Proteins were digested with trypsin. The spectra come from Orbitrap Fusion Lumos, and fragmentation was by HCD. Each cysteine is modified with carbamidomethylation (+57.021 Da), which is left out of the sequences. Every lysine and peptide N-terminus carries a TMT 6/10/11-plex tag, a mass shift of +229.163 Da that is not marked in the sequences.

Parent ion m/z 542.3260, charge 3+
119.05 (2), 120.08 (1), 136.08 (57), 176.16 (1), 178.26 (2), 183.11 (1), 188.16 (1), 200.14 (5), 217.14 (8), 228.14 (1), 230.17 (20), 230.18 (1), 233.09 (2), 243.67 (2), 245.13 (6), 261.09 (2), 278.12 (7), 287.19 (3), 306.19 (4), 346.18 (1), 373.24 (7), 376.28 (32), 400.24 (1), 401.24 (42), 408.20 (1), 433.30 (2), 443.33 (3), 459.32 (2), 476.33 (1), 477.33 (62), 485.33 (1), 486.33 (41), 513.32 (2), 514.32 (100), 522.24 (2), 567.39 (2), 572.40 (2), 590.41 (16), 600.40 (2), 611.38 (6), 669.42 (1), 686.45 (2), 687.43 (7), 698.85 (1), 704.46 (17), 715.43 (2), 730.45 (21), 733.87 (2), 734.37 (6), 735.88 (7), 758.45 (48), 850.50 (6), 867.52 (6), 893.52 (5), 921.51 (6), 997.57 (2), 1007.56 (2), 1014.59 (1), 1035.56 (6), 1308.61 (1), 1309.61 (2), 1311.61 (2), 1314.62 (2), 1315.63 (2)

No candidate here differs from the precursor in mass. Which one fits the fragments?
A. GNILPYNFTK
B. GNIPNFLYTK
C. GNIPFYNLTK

Pick C, GNIPFYNLTK. b and y ions matched: 5 for A, 7 for B and 13 for C.

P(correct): 0.99
Fragment assignments: y1 376.28 | y2 477.33 | y3 590.41 | y4 704.46 | y5 867.52 | y6 1014.59 | b1 287.19 | b2 401.24 | b3 514.32 | b4 611.38 | b5 758.45 | b6 921.51 | b7 1035.56 | y2-H2O 459.32 | y3-H2O 572.40 | y4-H2O 686.45 | y4-NH3 687.43 | y5-NH3 850.50 | y6-NH3 997.57 | a2 373.24 | a3 486.33 | a5 730.45 | a6 893.52 | a7 1007.56 | internal NI-CO 200.14 | internal PF-CO 217.14 | internal NI 228.14 | internal PF 245.13 | internal YN 278.12 | internal PFY 408.20 | internal PFYN 522.24 | immonium F 120.08 | immonium Y 136.08 | whole tag 230.17